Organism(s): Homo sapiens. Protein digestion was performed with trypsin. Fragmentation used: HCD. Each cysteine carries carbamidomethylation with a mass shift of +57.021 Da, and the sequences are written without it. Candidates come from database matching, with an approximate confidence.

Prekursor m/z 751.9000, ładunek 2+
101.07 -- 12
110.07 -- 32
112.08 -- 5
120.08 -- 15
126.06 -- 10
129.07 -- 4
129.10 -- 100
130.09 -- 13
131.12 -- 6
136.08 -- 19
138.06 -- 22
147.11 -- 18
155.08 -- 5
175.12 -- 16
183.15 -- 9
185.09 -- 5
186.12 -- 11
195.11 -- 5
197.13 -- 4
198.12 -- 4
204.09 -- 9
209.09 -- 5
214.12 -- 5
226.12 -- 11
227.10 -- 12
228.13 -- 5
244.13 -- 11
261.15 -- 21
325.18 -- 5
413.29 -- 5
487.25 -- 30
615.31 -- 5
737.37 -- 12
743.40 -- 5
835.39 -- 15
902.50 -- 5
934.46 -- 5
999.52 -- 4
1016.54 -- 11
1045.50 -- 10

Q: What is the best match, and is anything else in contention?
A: KVNVQVSFNPENK
Match confidence: firm

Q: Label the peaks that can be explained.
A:
101.07: immonium Q
120.08: immonium F
129.10: y1-H2O
130.09: y1-NH3
147.11: y1
244.13: y2-NH3
261.15: y2
325.18: b3-NH3
487.25: y4
743.40: p-NH3²⁺
835.39: y7
902.50: b8
934.46: y8
999.52: b9-NH3
1016.54: b9
1045.50: y9-NH3

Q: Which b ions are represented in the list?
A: b8 and b9.

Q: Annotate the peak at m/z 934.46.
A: Peak m/z 934.46 -> y8: the last 8 residues (VSFNPENK), charge 1+.

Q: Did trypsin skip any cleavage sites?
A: 1 skipped, after K1.

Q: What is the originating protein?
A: Protein mono-ADP-ribosyltransferase PARP14 (PARP14, Q460N5), residues 699 to 711.